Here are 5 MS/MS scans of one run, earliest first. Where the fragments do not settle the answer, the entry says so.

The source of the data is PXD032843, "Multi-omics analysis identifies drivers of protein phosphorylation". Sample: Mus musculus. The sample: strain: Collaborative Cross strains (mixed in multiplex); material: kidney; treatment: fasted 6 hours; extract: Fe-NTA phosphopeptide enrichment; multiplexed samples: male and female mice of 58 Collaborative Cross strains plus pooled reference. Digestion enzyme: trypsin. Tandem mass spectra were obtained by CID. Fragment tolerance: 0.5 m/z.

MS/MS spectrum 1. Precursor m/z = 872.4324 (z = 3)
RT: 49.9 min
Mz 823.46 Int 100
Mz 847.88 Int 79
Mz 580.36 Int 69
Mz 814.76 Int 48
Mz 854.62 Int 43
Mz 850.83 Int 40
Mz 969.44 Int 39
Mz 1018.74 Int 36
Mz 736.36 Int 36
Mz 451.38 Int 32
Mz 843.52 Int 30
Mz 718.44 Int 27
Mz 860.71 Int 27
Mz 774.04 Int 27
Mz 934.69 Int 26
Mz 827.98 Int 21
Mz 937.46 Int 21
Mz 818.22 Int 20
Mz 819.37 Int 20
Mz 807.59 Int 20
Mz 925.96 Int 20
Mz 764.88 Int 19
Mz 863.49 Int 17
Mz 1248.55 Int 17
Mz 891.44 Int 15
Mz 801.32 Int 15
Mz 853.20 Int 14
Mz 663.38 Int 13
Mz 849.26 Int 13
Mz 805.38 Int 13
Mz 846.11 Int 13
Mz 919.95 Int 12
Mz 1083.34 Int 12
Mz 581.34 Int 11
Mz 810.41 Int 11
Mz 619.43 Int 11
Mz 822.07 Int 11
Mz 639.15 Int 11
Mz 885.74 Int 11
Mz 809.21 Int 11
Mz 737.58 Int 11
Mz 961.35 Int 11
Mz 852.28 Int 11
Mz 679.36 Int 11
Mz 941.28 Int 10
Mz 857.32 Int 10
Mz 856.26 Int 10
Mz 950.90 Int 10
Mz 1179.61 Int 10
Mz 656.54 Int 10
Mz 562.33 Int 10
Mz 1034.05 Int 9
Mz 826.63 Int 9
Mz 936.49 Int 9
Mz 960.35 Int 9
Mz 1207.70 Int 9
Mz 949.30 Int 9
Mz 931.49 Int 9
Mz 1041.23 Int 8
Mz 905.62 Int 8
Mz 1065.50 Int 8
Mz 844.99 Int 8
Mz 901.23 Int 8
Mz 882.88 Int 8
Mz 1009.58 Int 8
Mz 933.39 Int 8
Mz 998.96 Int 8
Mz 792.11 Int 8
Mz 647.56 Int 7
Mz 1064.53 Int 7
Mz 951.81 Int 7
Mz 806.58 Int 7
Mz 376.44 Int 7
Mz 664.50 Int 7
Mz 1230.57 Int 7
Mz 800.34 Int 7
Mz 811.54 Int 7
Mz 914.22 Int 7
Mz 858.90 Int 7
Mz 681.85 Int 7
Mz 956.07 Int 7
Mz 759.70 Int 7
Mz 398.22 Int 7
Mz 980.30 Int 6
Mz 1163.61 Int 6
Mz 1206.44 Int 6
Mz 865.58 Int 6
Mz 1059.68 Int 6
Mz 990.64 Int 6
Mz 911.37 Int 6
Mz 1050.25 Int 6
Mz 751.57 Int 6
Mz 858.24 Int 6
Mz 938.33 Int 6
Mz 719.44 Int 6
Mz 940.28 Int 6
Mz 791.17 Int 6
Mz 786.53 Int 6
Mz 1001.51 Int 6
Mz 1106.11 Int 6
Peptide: [TMTpro]-GSGIVTNGSFSSS[Phospho]NAEGVEK[TMTpro] 30% or [TMTpro]-GSGIVTNGSFSS[Phospho]SNAEGVEK[TMTpro] 30% or [TMTpro]-GSGIVTNGS[Phospho]FSSSNAEGVEK[TMTpro] 20% or [TMTpro]-GSGIVTNGSFS[Phospho]SSNAEGVEK[TMTpro] 15%
Measured neutral mass: 2614.275 Da
Annotated peaks, assuming the first: {"580.36": "y2", "1018.74": "b18 2+", "736.36": "y4", "451.38": "y1", "718.44": "b5", "891.44": "b16-H3PO4 2+", "919.95": "b17-H3PO4 2+", "581.34": "y2 M+1", "619.43": "b4", "679.36": "y3", "656.54": "b11 2+", "562.33": "y2-H2O", "1034.05": "b19-H3PO4 2+", "936.49": "y6", "949.30": "y15 2+", "933.39": "b7", "998.96": "y16 2+", "865.58": "y5", "990.64": "b8"}

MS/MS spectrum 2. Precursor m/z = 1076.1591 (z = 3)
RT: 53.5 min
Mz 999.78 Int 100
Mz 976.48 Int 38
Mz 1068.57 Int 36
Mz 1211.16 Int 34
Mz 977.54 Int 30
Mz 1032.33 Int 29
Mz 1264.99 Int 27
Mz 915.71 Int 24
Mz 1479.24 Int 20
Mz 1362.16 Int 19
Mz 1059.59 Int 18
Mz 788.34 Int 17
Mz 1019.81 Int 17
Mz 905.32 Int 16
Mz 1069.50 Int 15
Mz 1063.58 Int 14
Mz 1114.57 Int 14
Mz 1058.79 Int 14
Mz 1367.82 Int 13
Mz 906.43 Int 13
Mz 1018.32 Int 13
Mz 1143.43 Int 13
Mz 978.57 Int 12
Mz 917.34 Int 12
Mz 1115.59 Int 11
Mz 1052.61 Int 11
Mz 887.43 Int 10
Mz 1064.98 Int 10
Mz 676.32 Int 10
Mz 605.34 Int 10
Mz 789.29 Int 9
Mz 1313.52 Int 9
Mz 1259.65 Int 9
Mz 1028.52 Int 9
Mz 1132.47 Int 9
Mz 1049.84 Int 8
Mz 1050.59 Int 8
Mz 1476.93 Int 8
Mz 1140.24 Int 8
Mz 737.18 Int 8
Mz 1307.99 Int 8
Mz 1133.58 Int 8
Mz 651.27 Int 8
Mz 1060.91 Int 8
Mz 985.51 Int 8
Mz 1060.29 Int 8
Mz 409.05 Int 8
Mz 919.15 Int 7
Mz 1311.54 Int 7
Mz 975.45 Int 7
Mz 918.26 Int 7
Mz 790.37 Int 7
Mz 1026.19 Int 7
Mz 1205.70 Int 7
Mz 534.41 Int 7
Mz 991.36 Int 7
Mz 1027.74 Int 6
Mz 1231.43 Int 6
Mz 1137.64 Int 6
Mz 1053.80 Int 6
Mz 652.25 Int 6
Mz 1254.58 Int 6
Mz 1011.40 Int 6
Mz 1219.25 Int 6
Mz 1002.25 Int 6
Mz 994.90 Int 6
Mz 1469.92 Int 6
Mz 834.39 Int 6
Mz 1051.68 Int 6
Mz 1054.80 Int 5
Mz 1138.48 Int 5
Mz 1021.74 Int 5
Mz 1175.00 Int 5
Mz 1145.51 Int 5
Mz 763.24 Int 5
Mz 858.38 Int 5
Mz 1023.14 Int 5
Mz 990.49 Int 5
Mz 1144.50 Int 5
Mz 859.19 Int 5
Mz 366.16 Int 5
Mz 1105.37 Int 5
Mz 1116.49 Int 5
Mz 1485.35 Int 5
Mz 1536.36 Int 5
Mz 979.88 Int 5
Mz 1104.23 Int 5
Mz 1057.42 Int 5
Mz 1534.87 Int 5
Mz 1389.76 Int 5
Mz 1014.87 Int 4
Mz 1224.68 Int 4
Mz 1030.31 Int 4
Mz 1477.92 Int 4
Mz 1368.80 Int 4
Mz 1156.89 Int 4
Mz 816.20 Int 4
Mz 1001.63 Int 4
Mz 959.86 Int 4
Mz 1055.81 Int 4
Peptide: [TMTpro]-SAAAASAAASS[Phospho]PAGGGGEAQELLEHC[Carbamidomethyl]GVC[Carbamidomethyl]R 95%
Modified residues: a TMTpro tag on the N-terminus, phosphorylation on S11, carbamidomethylation on C26 and carbamidomethylation on C29; Explained intensity: 26%; Bonds covered: 10 of 29; Measured neutral mass: 3225.455 Da
Annotated peaks: {"976.48": "b9", "1211.16": "b24-H2O 2+", "977.54": "b9 M+1", "788.34": "y6", "1063.58": "b10", "1143.43": "y9", "917.34": "y7", "887.43": "b8-H2O", "676.32": "b5", "605.34": "b4", "789.29": "y6 M+1", "1132.47": "b11-H3PO4", "1049.84": "b22-H3PO4 2+", "1133.58": "b11-H3PO4 M+1", "651.27": "y5", "1311.54": "y26 2+", "918.26": "y7 M+1", "534.41": "b3", "1254.58": "y10-H2O", "834.39": "b7", "1144.50": "y9 M+1"}

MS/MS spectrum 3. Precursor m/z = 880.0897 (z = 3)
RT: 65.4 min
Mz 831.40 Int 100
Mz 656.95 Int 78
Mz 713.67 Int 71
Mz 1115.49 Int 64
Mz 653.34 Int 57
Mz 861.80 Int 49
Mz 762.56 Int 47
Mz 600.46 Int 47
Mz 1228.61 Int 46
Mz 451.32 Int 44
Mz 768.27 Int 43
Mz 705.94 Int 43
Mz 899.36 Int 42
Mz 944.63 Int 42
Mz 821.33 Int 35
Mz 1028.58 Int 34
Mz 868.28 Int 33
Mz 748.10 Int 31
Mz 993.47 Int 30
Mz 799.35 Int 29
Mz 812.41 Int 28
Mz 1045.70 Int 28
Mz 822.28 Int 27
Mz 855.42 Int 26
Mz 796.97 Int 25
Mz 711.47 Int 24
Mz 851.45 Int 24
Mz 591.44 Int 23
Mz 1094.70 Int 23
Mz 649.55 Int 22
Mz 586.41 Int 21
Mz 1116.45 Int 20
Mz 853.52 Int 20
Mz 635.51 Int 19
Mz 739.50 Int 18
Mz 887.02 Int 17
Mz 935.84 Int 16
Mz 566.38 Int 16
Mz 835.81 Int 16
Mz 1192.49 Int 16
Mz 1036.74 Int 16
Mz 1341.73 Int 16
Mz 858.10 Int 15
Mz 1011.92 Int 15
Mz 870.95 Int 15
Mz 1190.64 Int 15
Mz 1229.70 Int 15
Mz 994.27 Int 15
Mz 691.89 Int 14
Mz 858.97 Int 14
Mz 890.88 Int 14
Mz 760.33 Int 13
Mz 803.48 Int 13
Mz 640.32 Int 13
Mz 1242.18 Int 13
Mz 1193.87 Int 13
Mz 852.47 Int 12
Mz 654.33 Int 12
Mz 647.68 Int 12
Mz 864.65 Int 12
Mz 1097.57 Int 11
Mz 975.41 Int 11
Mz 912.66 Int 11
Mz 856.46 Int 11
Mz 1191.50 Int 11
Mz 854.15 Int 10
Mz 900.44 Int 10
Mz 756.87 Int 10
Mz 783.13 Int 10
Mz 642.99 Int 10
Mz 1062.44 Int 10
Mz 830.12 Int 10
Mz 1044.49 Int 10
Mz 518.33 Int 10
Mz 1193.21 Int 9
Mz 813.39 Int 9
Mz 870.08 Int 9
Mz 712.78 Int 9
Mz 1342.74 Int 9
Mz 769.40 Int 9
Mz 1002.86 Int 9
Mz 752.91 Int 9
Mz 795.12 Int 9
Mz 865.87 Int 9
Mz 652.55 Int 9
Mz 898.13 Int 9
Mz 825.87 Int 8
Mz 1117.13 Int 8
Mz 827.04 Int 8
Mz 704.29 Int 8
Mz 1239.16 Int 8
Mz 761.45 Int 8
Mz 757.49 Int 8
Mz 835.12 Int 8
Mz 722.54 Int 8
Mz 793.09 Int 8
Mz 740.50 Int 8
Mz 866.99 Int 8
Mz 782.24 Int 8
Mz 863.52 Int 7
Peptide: [TMTpro]-S[Phospho]GSLESQSHLLSEMDSDK[TMTpro] 80% or [TMTpro]-SGS[Phospho]LESQSHLLSEMDSDK[TMTpro] 20%
Measured neutral mass: 2637.247 Da
Annotated peaks, assuming the first: {"656.95": "b10-H3PO4 2+", "713.67": "b11-H3PO4 2+", "1115.49": "y7", "653.34": "y3", "762.56": "b11 2+", "600.46": "b9-H3PO4 2+", "1228.61": "y8", "451.32": "y1", "768.27": "y4", "705.94": "b10 2+", "899.36": "y5", "944.63": "b15-H3PO4 2+", "821.33": "b13-H3PO4 2+", "1028.58": "y6", "993.47": "b15 2+", "1045.70": "b17-H3PO4 2+", "1094.70": "b17 2+", "649.55": "b9 2+", "1116.45": "y7 M+1", "887.02": "b14-H3PO4 2+", "935.84": "b14 2+", "566.38": "y2", "1341.73": "y9", "1011.92": "y15 2+", "1229.70": "y8 M+1", "890.88": "y13 2+", "654.33": "y3 M+1", "900.44": "y5 M+1", "756.87": "b12-H3PO4 2+", "1342.74": "y9 M+1", "769.40": "y4 M+1"}

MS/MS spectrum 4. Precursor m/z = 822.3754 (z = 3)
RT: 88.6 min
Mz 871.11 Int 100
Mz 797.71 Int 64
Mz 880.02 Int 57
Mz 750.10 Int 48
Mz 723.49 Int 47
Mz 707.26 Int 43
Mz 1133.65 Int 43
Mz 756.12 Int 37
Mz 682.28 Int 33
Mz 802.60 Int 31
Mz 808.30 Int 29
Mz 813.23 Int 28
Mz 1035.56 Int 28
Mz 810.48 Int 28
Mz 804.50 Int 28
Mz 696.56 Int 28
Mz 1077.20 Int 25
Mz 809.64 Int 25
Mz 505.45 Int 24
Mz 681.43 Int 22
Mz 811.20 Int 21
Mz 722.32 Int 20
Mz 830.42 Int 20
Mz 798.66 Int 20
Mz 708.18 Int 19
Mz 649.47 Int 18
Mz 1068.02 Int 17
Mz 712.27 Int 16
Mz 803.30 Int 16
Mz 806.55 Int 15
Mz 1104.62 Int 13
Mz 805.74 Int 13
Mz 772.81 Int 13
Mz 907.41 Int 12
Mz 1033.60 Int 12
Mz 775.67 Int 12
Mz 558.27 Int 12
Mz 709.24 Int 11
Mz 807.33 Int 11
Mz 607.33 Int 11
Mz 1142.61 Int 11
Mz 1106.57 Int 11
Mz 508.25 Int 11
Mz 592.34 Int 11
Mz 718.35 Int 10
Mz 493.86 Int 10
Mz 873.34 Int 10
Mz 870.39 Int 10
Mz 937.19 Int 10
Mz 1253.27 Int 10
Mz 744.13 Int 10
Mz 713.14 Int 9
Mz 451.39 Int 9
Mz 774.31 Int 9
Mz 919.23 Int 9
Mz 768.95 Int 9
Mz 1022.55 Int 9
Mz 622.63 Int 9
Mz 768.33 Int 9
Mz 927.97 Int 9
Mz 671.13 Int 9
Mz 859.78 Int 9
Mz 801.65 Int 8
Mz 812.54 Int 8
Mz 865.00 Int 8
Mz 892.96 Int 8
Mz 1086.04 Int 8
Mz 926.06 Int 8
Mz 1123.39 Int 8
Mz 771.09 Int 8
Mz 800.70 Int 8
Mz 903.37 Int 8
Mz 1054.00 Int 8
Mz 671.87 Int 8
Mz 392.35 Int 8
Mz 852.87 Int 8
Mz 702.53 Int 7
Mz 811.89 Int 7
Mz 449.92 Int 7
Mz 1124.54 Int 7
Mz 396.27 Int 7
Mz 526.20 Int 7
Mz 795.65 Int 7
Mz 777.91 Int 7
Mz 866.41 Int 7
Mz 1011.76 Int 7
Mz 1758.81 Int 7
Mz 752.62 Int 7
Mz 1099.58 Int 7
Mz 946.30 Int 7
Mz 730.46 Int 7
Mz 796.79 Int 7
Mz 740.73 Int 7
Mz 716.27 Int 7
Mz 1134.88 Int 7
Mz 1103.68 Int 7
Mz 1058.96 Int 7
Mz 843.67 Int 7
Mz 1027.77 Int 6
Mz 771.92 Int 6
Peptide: [TMTpro]-SLPEES[Phospho]GEETDTVDPVTLY 80% or [TMTpro]-S[Phospho]LPEESGEETDTVDPVTLY 10%
Measured neutral mass: 2464.104 Da
Annotated peaks, assuming the first: {"871.11": "b13-H2O 2+", "880.02": "b13 2+", "707.26": "y6", "1133.65": "b18-H2O 2+", "1035.56": "b16 2+", "1077.20": "b17-H2O 2+", "505.45": "b2", "722.32": "b10 2+", "830.42": "b12 2+", "708.18": "y6 M+1", "806.55": "y7", "907.41": "y8", "1142.61": "b18 2+", "592.34": "y5", "1022.55": "y9", "1086.04": "b17 2+", "1123.39": "y10", "671.87": "b9 2+", "392.35": "b1", "396.27": "y3", "1758.81": "b13"}

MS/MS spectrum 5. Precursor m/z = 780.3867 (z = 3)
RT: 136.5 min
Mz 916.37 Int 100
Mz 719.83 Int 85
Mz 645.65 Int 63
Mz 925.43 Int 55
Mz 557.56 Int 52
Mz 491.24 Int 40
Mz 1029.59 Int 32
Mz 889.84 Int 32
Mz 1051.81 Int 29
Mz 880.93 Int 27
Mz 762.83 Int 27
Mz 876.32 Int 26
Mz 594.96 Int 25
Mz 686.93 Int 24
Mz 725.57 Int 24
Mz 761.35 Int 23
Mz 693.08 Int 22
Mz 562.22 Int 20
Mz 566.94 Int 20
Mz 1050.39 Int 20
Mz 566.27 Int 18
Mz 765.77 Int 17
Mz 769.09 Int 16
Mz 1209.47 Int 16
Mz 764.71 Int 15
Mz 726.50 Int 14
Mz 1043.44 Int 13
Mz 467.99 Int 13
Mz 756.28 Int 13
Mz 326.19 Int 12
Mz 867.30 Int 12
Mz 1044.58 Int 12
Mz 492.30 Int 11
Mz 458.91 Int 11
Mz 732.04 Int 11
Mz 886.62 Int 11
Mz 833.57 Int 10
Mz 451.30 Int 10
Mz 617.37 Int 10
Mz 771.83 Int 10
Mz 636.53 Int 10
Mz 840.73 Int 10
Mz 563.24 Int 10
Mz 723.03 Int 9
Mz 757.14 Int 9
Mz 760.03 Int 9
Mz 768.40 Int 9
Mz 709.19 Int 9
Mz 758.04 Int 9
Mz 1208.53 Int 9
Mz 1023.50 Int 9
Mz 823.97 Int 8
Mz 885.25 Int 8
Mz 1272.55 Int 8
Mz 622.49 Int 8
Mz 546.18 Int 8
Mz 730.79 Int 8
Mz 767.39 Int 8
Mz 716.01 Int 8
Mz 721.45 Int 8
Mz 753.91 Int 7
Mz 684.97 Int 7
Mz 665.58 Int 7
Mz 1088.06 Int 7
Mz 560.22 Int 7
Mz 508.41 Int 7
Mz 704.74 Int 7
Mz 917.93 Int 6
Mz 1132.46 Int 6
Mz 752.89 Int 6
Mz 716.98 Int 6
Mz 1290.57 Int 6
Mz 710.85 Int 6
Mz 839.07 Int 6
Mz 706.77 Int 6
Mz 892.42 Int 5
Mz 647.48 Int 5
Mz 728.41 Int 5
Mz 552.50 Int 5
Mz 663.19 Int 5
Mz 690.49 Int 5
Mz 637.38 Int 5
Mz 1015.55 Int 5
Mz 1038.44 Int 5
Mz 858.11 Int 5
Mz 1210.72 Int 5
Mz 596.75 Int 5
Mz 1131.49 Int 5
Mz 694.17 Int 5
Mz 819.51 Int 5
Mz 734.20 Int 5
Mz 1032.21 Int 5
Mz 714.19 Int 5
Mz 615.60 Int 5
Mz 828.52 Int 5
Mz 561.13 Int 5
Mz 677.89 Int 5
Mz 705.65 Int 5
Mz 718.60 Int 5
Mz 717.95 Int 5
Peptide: [TMTpro]-QLAFS[Phospho]TVGTPDYIAPEVF 65% or [TMTpro]-QLAFST[Phospho]VGTPDYIAPEVF 15% or something else 20%
Measured neutral mass: 2338.138 Da
Annotated peaks, assuming the first: {"645.65": "b9 2+", "925.43": "b14 2+", "491.24": "y4", "889.84": "b13 2+", "562.22": "y5", "1050.39": "y9", "492.30": "y4 M+1", "617.37": "b3", "636.53": "b9-H2O 2+", "840.73": "b13-H3PO4 2+", "563.24": "y5 M+1", "1208.53": "y11", "823.97": "b12-H2O 2+", "546.18": "b2", "1131.49": "b7"}